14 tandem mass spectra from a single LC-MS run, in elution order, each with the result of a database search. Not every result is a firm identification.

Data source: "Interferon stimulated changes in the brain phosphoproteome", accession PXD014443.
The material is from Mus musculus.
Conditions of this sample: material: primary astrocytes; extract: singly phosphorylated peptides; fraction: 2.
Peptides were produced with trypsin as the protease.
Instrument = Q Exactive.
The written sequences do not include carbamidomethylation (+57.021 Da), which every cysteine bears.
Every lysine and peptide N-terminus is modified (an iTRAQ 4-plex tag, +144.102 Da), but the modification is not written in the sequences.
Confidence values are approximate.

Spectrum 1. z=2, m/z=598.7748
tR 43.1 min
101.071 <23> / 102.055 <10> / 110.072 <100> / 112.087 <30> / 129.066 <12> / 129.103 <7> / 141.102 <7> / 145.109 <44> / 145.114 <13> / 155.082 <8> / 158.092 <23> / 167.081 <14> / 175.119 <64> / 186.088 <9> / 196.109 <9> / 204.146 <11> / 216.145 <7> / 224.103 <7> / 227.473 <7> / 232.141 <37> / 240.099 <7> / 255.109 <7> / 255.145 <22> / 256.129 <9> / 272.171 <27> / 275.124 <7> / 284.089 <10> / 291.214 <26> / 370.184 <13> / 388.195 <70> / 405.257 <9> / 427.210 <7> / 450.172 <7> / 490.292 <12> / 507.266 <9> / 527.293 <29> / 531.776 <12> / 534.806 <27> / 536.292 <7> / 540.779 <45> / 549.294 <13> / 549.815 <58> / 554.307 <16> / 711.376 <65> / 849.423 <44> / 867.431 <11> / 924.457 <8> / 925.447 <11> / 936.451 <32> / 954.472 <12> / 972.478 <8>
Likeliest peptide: SSS(+79.97)PSPASPR (probable) or SS(+79.97)SPSPASPR (unlikely)
Mass error: -0.5 ppm
Intensity explained: 41%
Interpreted peaks under the best match: 112.087 R-NH3 immonium; 145.109 tag ion; 158.092 y1-NH3; 175.119 y1; 204.146 a1; 232.141 b1; 255.145 y2-NH3; 256.129 internal-SPA; 272.171 y2; 388.195 b3-H3PO4; 527.293 y5; 711.376 y7; 867.431 y9-H3PO4; 924.457 b9-H3PO4

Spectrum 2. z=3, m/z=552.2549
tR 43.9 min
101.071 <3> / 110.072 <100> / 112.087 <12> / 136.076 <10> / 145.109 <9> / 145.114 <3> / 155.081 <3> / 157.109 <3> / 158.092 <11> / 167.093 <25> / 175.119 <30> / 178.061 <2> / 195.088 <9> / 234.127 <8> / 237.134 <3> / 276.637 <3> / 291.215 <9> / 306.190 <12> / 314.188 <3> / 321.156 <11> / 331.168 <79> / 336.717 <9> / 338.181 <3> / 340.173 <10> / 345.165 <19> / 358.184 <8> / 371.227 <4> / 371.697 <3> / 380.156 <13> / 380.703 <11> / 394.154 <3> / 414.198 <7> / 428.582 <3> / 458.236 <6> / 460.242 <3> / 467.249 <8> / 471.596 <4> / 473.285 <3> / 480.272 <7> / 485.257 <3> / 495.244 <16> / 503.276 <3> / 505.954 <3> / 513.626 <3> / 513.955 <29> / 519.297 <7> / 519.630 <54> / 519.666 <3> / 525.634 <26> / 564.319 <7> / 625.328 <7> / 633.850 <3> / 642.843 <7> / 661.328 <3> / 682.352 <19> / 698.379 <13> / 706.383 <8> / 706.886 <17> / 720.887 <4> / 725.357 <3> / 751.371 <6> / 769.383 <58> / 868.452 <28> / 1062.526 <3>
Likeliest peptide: S(+79.97)GSHGHVSGTSVYR (possible) or SGS(+79.97)HGHVSGTSVYR (possible)
Interpreted peaks under the best match: 110.072 H immonium; 112.087 R-NH3 immonium; 136.076 Y immonium; 145.109 tag ion; 157.109 y1-H2O; 158.092 y1-NH3; 167.093 internal-HG-CO; 175.119 y1; 195.088 internal-HG; 237.134 internal-HV; 276.637 b5-H3PO4^2+; 321.156 y2-NH3; 338.181 y2; 345.165 b6-H3PO4^2+; 358.184 b3-H3PO4; 394.154 b6^2+; 495.244 b4-H3PO4; 625.328 y5; 682.352 y6; 751.371 y7-H2O; 769.383 y7; 868.452 y8; 1062.526 y10

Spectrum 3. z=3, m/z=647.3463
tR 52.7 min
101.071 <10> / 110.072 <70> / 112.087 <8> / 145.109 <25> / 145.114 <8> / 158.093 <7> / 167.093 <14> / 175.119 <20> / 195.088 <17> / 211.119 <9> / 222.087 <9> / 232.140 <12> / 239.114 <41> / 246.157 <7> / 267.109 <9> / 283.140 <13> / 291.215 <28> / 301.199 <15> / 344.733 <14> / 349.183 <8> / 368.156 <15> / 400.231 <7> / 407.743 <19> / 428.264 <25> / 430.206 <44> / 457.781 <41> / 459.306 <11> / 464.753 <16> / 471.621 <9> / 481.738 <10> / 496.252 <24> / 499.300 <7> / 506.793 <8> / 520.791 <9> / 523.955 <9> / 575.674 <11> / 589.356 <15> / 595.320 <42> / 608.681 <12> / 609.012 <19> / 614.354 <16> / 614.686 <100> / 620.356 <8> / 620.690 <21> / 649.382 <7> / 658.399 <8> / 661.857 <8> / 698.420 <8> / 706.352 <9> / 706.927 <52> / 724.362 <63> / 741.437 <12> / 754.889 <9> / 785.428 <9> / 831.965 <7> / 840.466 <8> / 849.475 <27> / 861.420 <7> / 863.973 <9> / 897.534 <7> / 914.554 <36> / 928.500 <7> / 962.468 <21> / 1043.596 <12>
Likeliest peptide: SES(+79.97)PKEPEQLRK (confident)
Mass error: +1.5 ppm
Intensity explained: 40%
Interpreted peaks: 101.071 Q immonium; 112.087 R-NH3 immonium; 145.109 tag ion; 232.140 b1; 291.215 y1; 344.733 y4^2+; 400.231 b5-H3PO4^2+; 430.206 b3-H3PO4; 457.781 y6^2+; 464.753 b6-H3PO4^2+; 471.621 y9^3+; 499.300 internal-PKE; 614.686 precursor-H3PO4^3+; 658.399 y8^2+; 698.420 y9-NH3^2+; 706.927 y9^2+; 741.437 y10-H3PO4^2+; 897.534 y6-NH3; 914.554 y6; 928.500 b6-H3PO4; 1043.596 y7

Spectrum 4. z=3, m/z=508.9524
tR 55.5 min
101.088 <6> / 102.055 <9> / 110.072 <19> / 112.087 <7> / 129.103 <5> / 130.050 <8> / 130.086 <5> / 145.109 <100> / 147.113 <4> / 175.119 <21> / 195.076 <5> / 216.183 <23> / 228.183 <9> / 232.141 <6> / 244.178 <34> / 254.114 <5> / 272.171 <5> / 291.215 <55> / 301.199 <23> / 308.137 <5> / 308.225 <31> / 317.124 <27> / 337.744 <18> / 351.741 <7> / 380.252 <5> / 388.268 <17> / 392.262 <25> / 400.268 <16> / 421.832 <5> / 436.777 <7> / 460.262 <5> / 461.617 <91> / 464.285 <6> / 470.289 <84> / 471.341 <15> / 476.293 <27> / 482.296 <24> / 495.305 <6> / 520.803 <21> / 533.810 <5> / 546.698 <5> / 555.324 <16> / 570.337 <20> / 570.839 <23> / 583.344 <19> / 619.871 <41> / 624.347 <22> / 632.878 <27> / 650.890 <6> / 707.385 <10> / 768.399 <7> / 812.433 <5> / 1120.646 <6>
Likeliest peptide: VVKSTS(+79.97)YTK (probable) or VVKST(+79.97)SYTK (unlikely)
Mass error: +1.8 ppm
Intensity explained: 35%
Interpreted peaks under the best match: 145.109 tag ion; 216.183 a1; 244.178 b1; 291.215 y1; 308.225 b3^2+; 351.741 b4^2+; 392.262 y2; 436.777 b6-H3PO4^2+; 476.293 precursor-H3PO4^3+; 555.324 y3; 624.347 y4-H3PO4; 812.433 y6-H3PO4

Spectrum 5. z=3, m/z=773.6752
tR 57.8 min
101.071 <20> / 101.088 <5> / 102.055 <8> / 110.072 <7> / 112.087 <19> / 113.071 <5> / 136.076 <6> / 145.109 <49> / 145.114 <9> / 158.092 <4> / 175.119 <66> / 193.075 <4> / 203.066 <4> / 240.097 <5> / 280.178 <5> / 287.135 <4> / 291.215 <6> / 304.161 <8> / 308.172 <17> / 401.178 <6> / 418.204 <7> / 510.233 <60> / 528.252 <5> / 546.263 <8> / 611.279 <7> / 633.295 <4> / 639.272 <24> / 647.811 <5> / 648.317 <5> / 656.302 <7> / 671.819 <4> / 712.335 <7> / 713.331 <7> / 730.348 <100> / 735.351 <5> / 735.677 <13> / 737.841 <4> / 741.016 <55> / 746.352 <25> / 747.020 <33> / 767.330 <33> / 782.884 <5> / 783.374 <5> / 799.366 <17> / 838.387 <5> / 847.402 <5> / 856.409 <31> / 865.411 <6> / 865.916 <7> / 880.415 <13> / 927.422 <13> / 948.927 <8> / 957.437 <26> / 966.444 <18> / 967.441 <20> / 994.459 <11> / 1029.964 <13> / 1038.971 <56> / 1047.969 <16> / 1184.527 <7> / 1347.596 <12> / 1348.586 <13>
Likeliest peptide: YSDEQLNSGRQS(+79.97)PSQNER (confident)
Mass error: -0.4 ppm
Intensity explained: 69%
Interpreted peaks: 101.071 Q immonium; 102.055 E immonium; 112.087 R-NH3 immonium; 136.076 Y immonium; 145.109 tag ion; 158.092 y1-NH3; 175.119 y1; 203.066 internal-SD; 280.178 a1; 287.135 y2-NH3; 304.161 y2; 308.172 b1; 401.178 y3-NH3; 418.204 y3; 510.233 b3; 528.252 y4-H2O; 546.263 y4; 611.279 a4; 633.295 y5; 639.272 b4; 647.811 b10^2+; 648.317 b10^2+ isotope; 712.335 y6-H2O; 730.348 y6; 741.016 precursor-H3PO4^3+; 746.352 b12-H3PO4^2+; 767.330 b5; 799.366 y7-H3PO4; 838.387 b14-H3PO4^2+; 856.409 y15-H3PO4^2+; 880.415 b6; 927.422 y8-H3PO4; 957.437 y17-H3PO4^2+; 994.459 b7

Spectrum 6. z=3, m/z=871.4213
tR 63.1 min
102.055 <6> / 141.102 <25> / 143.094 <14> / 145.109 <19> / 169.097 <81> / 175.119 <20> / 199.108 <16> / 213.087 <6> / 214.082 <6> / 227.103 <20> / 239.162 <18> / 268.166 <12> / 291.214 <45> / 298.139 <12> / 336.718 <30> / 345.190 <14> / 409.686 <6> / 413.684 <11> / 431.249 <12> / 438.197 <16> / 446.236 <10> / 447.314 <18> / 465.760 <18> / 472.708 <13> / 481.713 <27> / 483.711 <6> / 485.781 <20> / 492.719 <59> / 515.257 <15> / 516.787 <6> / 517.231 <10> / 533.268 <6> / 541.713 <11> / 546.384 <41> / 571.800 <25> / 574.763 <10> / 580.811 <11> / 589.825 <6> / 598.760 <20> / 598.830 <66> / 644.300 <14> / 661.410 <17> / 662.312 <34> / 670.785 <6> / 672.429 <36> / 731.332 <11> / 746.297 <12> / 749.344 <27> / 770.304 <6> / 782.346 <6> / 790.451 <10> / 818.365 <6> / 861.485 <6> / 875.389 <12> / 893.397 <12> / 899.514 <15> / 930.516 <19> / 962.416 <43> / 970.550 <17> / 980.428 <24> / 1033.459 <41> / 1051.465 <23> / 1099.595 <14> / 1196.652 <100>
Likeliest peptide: AETSESSGSAPAVPEASAS(+79.97)PKQR (probable) or AETSESSGSAPAVPEAS(+79.97)ASPKQR (unlikely)
Mass error: +1.9 ppm
Intensity explained: 62%
Interpreted peaks under the best match: 102.055 E immonium; 141.102 internal-AP-CO; 145.109 tag ion; 169.097 internal-AP; 175.119 y1; 199.108 internal-PE-CO; 227.103 internal-PE; 268.166 internal-PAV; 298.139 internal-PEA; 336.718 y4^2+; 345.190 b2; 446.236 b3; 485.781 y8-H3PO4^2+; 515.257 b4-H2O; 533.268 b4; 598.830 y10-H3PO4^2+; 644.300 b5-H2O; 662.312 b5; 672.429 y4; 731.332 b6-H2O; 749.344 b6; 818.365 b7-H2O; 875.389 b8-H2O; 893.397 b8; 899.514 y7-H3PO4; 962.416 b9-H2O; 970.550 y8-H3PO4; 980.428 b9; 1033.459 b10-H2O; 1051.465 b10; 1099.595 y9-H3PO4; 1196.652 y10-H3PO4

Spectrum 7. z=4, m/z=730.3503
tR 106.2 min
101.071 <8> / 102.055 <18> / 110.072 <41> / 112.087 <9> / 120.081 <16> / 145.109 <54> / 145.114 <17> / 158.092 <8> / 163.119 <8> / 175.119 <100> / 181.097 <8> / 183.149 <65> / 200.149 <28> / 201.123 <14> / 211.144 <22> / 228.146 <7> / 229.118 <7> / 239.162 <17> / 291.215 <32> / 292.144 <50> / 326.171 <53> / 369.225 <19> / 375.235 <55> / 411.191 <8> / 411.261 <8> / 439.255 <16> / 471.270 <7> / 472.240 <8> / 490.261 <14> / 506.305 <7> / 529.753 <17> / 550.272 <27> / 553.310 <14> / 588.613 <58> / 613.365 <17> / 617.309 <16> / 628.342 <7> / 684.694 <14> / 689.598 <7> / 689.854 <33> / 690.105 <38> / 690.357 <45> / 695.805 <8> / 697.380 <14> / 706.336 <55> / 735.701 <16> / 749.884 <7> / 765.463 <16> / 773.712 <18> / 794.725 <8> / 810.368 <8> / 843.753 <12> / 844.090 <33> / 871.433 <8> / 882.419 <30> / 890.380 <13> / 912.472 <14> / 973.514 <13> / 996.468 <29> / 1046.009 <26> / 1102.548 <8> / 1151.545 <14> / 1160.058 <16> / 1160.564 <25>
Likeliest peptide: M(+15.99)PIDLVIDDREGGSKS(+79.97)DSEDVTR (likely) or M(+15.99)PIDLVIDDREGGS(+79.97)KSDSEDVTR (unlikely)
Interpreted peaks under the best match: 102.055 E immonium; 112.087 R-NH3 immonium; 145.109 tag ion; 158.092 y1-NH3; 175.119 y1; 292.144 b1; 326.171 internal-PID; 375.235 y3; 411.191 y7^2+; 439.255 internal-PIDL; 490.261 y4; 553.310 b4-CH4SO; 617.309 b4; 706.336 y6; 765.463 b6-CH4SO; 810.368 b19^3+; 882.419 y15-H3PO4^2+; 890.380 y8-H3PO4; 996.468 y17-H3PO4^2+; 1046.009 y18-H3PO4^2+; 1102.548 y19-H3PO4^2+; 1151.545 y19^2+; 1160.058 y20-H3PO4^2+; 1160.564 y20-H3PO4^2+ isotope

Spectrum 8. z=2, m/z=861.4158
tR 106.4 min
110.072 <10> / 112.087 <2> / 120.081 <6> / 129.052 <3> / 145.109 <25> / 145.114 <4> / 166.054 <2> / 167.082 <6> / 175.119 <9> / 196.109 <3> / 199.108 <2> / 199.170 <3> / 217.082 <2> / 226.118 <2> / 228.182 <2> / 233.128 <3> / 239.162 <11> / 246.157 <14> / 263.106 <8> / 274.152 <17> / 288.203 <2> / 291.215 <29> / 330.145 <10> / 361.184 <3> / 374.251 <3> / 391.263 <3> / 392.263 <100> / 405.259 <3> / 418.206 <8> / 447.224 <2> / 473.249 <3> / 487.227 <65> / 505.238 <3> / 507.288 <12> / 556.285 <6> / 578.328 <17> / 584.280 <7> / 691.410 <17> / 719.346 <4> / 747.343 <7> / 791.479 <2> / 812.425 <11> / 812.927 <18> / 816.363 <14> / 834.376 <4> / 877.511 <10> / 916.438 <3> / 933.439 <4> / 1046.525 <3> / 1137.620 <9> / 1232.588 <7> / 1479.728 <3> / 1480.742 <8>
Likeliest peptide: ESGS(+79.97)PYSVLADTK (confident)
Mass error: +0.4 ppm
Intensity explained: 74%
Interpreted peaks: 145.109 tag ion; 217.082 internal-DT; 246.157 a1; 274.152 b1; 291.215 y1; 361.184 b2; 374.251 y2-H2O; 392.263 y2; 418.206 b3; 447.224 internal-PYSV; 487.227 b4-H3PO4; 507.288 y3; 578.328 y4; 584.280 b5-H3PO4; 691.410 y5; 747.343 b6-H3PO4; 812.425 precursor-H3PO4^2+; 812.927 precursor-H3PO4^2+ isotope; 834.376 b7-H3PO4; 877.511 y7; 933.439 b8-H3PO4; 1046.525 b9-H3PO4; 1137.620 y9; 1232.588 b11-H3PO4

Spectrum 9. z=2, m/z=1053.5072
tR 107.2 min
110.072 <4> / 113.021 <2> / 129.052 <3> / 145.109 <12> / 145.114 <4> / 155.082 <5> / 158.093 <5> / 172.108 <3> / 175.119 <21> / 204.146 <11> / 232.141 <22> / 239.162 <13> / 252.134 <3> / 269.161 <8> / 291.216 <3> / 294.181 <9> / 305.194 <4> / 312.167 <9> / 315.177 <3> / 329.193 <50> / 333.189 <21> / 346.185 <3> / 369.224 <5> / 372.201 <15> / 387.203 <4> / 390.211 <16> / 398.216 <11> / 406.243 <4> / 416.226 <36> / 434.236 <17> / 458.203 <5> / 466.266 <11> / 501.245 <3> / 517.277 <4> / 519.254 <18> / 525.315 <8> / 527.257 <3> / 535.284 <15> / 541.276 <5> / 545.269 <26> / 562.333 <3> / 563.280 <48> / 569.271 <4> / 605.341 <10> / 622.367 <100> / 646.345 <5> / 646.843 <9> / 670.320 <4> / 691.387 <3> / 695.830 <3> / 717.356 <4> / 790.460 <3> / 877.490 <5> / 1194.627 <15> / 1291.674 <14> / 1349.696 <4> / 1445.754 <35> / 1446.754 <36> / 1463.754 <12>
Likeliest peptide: STTEPGPPGYSVS(+79.97)PPVPGR (probable)
Mass error: +2.2 ppm
Intensity explained: 76%
Interpreted peaks: 145.109 tag ion; 155.082 internal-PG; 158.093 y1-NH3; 175.119 y1; 204.146 a1; 232.141 b1; 252.134 internal-PGP; 294.181 internal-PPV; 305.194 a2; 312.167 y3-NH3; 315.177 b2-H2O; 329.193 y3; 333.189 b2; 406.243 a3; 416.226 b3-H2O; 434.236 b3; 525.315 y5; 535.284 a4; 545.269 b4-H2O; 563.280 b4; 569.271 internal-PGPPGY; 605.341 y6-NH3; 622.367 y6; 646.345 y13-H3PO4^2+; 691.387 y7-H3PO4; 717.356 b6; 790.460 y8-H3PO4; 877.490 y9-H3PO4; 1194.627 y12-H3PO4; 1291.674 y13-H3PO4; 1445.754 y15-H3PO4; 1446.754 y15-H3PO4 isotope

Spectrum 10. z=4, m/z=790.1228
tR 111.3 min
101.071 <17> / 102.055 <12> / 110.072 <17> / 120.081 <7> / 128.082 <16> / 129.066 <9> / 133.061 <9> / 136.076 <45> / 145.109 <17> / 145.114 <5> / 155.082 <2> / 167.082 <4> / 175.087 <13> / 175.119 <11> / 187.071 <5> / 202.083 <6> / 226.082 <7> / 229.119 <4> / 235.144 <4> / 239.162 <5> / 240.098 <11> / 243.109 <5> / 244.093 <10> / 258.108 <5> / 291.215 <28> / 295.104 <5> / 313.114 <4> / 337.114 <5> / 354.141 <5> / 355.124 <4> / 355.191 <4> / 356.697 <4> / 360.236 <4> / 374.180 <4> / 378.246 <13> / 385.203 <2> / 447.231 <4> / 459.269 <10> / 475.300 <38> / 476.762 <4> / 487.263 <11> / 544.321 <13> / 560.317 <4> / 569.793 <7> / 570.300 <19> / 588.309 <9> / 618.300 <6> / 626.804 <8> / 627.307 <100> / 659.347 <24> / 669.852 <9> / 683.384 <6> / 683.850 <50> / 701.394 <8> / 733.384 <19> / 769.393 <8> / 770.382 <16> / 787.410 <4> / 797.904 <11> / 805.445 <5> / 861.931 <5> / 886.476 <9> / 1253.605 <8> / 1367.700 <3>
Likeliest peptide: MQKEFGEDLVEQNSSYVQDS(+79.97)PSK (confident)
Mass error: -2.1 ppm
Intensity explained: 66%
Interpreted peaks: 101.071 Q immonium; 102.055 E immonium; 120.081 F immonium; 136.076 Y immonium; 145.109 tag ion; 187.071 internal-GE; 202.083 internal-NS; 229.119 internal-DL; 240.098 internal-EQ-H2O; 243.109 internal-QN; 244.093 internal-QD; 258.108 internal-EQ; 291.215 y1; 360.236 y2-H2O; 378.246 y2; 475.300 y3; 476.762 b5^2+; 544.321 y4-H3PO4; 569.793 b7^2+; 618.300 b8-H2O^2+; 627.307 b8^2+; 659.347 y5-H3PO4; 683.850 b9^2+; 733.384 b10^2+; 787.410 y6-H3PO4; 797.904 b11^2+; 805.445 b4; 861.931 b12^2+; 886.476 y7-H3PO4; 1253.605 b8

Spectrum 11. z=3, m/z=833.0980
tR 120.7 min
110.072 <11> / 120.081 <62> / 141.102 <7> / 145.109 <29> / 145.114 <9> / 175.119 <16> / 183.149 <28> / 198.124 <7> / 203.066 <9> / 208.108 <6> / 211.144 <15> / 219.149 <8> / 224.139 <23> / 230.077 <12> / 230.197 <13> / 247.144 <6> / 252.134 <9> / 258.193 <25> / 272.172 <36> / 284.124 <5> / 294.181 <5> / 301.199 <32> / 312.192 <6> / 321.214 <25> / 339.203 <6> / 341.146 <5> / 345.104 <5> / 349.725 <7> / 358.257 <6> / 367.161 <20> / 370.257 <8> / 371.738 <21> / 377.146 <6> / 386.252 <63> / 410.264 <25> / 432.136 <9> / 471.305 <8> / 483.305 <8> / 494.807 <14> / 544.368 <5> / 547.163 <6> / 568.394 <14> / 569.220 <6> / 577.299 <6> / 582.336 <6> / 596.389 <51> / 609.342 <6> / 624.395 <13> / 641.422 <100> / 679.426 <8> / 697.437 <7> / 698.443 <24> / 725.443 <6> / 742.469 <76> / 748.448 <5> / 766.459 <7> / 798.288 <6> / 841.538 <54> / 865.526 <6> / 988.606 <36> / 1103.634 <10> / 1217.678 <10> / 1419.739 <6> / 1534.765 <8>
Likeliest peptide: LQPLTS(+79.97)VDSDNDFVTPKPR (probable)
Mass error: +8.7 ppm
Intensity explained: 79%
Interpreted peaks: 120.081 F immonium; 145.109 tag ion; 175.119 y1; 183.149 internal-PL-CO; 203.066 internal-DS; 211.144 internal-PL; 219.149 internal-FV-CO; 230.077 internal-DN; 230.197 a1; 247.144 internal-FV; 258.193 b1; 272.172 y2; 294.181 internal-PLT-H2O; 312.192 internal-PLT; 321.214 y4^2+; 339.203 internal-QPL; 345.104 internal-DND; 358.257 a2; 370.257 internal-PK; 371.738 y5^2+; 377.146 internal-NDF; 386.252 b2; 432.136 internal-DSDN; 471.305 internal-TPK; 483.305 b3; 494.807 y7^2+; 544.368 y3; 568.394 a4; 596.389 b4; 609.342 y9^2+; 624.395 y4-NH3; 641.422 y4; 679.426 b5-H2O; 697.437 b5; 725.443 y5-NH3; 742.469 y5; 766.459 b6-H3PO4; 841.538 y6; 865.526 b7-H3PO4; 988.606 y7; 1103.634 y8; 1217.678 y9; 1419.739 y11; 1534.765 y12

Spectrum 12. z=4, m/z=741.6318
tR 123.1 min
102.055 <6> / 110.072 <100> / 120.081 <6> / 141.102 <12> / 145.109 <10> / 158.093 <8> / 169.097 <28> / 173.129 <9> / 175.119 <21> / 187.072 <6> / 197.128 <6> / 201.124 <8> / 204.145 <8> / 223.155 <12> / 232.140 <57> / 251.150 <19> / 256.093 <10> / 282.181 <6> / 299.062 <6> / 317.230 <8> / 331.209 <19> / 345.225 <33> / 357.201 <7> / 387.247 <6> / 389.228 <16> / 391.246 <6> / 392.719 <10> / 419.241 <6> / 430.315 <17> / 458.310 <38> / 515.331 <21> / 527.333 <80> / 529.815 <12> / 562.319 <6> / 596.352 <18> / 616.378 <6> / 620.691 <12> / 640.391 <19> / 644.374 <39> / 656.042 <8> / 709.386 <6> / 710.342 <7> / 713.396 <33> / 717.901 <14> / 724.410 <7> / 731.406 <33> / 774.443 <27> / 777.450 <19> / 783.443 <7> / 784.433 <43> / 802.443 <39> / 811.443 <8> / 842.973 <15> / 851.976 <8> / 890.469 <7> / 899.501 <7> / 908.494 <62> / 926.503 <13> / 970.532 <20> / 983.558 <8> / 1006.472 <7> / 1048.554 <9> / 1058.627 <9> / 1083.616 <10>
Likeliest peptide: SLLGESAPALHLNKGT(+79.97)PSQS(+79.97)PVVGR (confident)
Mass error: +2.0 ppm
Intensity explained: 78%
Interpreted peaks: 102.055 E immonium; 110.072 H immonium; 141.102 internal-AP-CO; 145.109 tag ion; 158.093 y1-NH3; 169.097 internal-AP; 175.119 y1; 187.072 internal-GE; 197.128 internal-PV; 204.145 a1; 223.155 internal-LH-CO; 232.140 b1; 251.150 internal-LH; 282.181 internal-PAL; 317.230 a2; 331.209 y3; 345.225 b2; 387.247 internal-NK; 419.241 internal-PALH; 430.315 a3; 458.310 b3; 515.331 b4; 527.333 y5; 596.352 y6-H3PO4; 616.378 a5; 644.374 b5; 713.396 b6-H2O; 724.410 b13^2+; 731.406 b6; 774.443 a7; 784.433 b7-H2O; 802.443 b7; 811.443 y8-H3PO4; 899.501 b8; 908.494 y9-H3PO4; 970.532 b9; 1006.472 y9; 1083.616 b10

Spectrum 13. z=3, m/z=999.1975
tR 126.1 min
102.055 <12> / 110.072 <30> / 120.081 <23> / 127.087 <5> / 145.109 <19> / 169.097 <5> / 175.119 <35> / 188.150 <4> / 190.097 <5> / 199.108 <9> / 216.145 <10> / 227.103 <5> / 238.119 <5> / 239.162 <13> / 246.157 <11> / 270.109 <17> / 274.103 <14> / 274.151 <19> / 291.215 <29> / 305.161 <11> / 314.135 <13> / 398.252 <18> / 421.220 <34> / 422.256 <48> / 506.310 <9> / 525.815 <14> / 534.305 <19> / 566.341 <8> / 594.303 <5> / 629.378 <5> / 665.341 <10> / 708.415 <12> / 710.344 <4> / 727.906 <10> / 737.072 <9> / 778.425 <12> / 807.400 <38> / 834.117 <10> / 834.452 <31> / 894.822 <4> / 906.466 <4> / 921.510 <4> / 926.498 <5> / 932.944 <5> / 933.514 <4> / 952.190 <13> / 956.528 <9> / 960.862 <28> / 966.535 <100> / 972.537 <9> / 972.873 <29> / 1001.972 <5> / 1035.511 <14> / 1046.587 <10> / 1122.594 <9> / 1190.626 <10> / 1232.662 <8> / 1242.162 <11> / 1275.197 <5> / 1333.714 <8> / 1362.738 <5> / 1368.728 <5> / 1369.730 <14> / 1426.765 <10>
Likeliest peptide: ALS(+79.97)PAAPRPSRGPSPGPELAATPASIFR (probable)
Mass error: +4.8 ppm
Intensity explained: 36%
Interpreted peaks: 102.055 E immonium; 120.081 F immonium; 145.109 tag ion; 175.119 y1; 188.150 a1; 216.145 b1; 305.161 y2-NH3; 398.252 b3-H3PO4; 566.341 b5-H3PO4; 834.117 y25^3+; 834.452 y17^2+; 926.498 b18-H3PO4^2+; 933.514 y9; 966.535 precursor-H3PO4^3+; 1046.587 y10; 1122.594 y22-NH3^2+; 1242.162 y25-NH3^2+; 1426.765 y14

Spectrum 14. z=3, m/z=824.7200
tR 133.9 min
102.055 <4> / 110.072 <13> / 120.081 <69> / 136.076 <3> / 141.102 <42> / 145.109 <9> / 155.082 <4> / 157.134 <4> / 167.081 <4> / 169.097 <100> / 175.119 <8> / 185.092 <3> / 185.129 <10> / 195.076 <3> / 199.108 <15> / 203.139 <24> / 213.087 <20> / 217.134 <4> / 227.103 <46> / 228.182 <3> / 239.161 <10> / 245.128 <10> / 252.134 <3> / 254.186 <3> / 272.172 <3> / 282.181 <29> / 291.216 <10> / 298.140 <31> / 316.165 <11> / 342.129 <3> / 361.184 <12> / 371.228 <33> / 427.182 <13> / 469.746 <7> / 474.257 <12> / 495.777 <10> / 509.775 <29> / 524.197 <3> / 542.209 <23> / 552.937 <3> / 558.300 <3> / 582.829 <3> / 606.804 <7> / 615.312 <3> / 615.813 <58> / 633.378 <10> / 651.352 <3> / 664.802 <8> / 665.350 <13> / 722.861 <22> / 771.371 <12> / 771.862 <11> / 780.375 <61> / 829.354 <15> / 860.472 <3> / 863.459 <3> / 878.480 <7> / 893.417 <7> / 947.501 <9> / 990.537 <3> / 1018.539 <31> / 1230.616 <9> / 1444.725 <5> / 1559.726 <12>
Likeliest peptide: TDKSSAS(+79.97)APDVDDPEAFPALA (probable)
Mass error: +1.3 ppm
Intensity explained: 83%
Interpreted peaks: 102.055 E immonium; 120.081 F immonium; 141.102 internal-AP-CO; 145.109 tag ion; 169.097 internal-AP; 185.092 internal-PD-CO; 185.129 y2-H2O; 199.108 internal-PE-CO; 203.139 y2; 213.087 internal-PD; 217.134 internal-FP-CO; 227.103 internal-PE; 245.128 internal-FP; 282.181 internal-PAL; 298.140 internal-PEA; 316.165 internal-AFP; 342.129 internal-DPE; 361.184 b2; 371.228 y4; 427.182 internal-PDVD; 474.257 b7-H3PO4^2+; 509.775 b8-H3PO4^2+; 542.209 internal-PDVDD; 558.300 b9-H3PO4^2+; 615.813 b10-H3PO4^2+; 633.378 b3; 664.802 b10^2+; 665.350 b11-H3PO4^2+; 722.861 b12-H3PO4^2+; 780.375 b13-H3PO4^2+; 860.472 b6-H2O; 878.480 b6; 893.417 b15-H3PO4^2+; 947.501 b7-H3PO4; 1018.539 b8-H3PO4; 1230.616 b10-H3PO4; 1444.725 b12-H3PO4